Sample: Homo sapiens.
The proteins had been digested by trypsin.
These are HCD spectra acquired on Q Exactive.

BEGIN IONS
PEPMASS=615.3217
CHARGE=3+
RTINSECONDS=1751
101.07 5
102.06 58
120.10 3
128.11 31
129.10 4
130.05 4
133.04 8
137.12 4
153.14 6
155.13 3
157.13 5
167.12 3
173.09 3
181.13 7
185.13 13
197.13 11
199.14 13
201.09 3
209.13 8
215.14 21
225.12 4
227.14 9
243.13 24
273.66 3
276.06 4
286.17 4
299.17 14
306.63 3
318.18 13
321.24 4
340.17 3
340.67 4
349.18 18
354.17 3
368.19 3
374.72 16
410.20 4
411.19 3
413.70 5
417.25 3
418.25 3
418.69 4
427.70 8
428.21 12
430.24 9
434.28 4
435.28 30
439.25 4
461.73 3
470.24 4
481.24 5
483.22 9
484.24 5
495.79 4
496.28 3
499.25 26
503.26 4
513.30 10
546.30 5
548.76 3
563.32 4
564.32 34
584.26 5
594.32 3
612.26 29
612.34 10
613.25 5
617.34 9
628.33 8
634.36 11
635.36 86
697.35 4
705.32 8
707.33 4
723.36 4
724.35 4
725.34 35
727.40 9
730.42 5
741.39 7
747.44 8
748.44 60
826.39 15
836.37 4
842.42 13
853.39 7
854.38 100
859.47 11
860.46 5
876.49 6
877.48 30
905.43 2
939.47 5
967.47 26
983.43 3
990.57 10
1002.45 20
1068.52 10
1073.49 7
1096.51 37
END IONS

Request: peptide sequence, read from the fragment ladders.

The precursor ion (m/z 615.3217, charge 3+) has a neutral mass of 1842.943 Da.

y ions read from the C-terminal end; the starting point is water plus a proton (19.018):
y1 155.13: +136.11 = K(+8.01)
y2 321.24: +166.11 = R(+10.01)
y3 435.28: +114.04 = N
y4 564.32: +129.04 = E
y5 635.36: +71.04 = A
y6 748.44: +113.08 = L/I
y7 877.48: +129.04 = E
y8 990.57: +113.09 = L/I
From the final y ion to the full peptide (MH+): 853.38 = unidentified residues

Beginning at a proton (1.007), read the b ions from the N-terminus:
b? 368.19: +367.18 = unidentified residues
b? 483.22: +115.03 = D
b? 612.26: +129.04 = E
b? 725.34: +113.08 = L/I
b? 854.38: +129.04 = E
b? 967.47: +113.09 = L/I
b? 1096.51: +129.04 = E

Sequence with mass gaps: <gap 367.18>DELELELAENR[Label:13C(6)15N(4)]K[Label:13C(6)15N(2)]. I and L are not distinguished.

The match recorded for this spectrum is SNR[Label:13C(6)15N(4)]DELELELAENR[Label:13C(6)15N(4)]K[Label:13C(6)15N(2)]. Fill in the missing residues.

367.18 Da is SNR[Label:13C(6)15N(4)], whose residues add up to 367.184.
Whole peptide: calculated 1842.943 Da, measured 1842.943.

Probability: 99%
Interpreted peaks:
155.13 y1
321.24 y2
435.28 y3
564.32 y4
635.36 y5
318.18 y5^2
748.44 y6
374.72 y6^2
877.48 y7
439.25 y7^2
990.57 y8
495.79 y8^2
368.19 b3
483.22 b4
612.26 b5
306.63 b5^2
725.34 b6
854.38 b7
427.70 b7^2
967.47 b8
484.24 b8^2
1096.51 b9
548.76 b9^2
137.12 y1-H2O
418.25 y3-NH3
273.66 y4-H2O^2
617.34 y5-H2O
859.47 y7-H2O
860.46 y7-NH3
430.24 y7-H2O^2
707.33 b6-H2O
354.17 b6-H2O^2
836.37 b7-H2O
418.69 b7-H2O^2
584.26 a5
697.35 a6
826.39 a7
1068.52 a9
157.13 int(LA-CO)
173.09 int(AE-CO)
185.13 int(LA)
201.09 int(AE)
215.14 int(EL-CO)
225.12 int(EL-H2O)
243.13 int(EL)
411.19 int(R[Label:13C(6)15N(4)]DE)
428.21 int(LAEN)
481.24 int(AENR[Label:13C(6)15N(4)])
102.06 immonium E